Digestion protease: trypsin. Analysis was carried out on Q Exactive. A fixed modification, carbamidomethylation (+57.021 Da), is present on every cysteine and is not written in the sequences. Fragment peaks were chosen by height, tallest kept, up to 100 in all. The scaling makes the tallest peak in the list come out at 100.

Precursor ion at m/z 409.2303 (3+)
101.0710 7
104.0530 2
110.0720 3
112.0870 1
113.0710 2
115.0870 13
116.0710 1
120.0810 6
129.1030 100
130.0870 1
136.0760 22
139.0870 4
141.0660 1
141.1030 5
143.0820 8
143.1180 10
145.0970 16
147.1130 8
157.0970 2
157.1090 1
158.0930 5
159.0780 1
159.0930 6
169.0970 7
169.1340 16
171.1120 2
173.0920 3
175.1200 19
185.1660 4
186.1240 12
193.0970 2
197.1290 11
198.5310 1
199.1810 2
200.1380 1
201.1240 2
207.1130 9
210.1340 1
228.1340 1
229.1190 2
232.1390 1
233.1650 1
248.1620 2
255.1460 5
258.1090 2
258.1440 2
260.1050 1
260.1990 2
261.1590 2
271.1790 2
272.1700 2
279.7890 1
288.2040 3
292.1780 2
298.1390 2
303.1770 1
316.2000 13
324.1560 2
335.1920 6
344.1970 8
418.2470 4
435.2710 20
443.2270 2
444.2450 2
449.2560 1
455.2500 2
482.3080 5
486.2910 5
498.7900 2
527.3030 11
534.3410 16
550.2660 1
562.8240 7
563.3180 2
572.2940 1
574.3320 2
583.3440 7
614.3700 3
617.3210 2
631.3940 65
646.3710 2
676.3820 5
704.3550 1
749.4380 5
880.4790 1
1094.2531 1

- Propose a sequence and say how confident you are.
  TAGVMQRPLPR
Match confidence: almost certain, 99%

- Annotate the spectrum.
  175.1200: y1+
272.1700: y2+
482.3080: y4+
449.2560: y7++
498.7900: y8++
527.3030: y9++
562.8240: y10++
173.0920: b2+
157.1090: y1-H2O+
158.0930: y1-NH3+
255.1460: y2-NH3+
749.4380: y6-NH3+
880.4790: y7-NH3+
145.0970: a2+
101.0710: Imm-Q
104.0530: Imm-M
112.0870: Imm-R-NH3

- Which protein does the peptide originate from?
  A-pheromone processing metallopeptidase Ste23 (NCU00481, Q7RWU6), residues 608 to 618.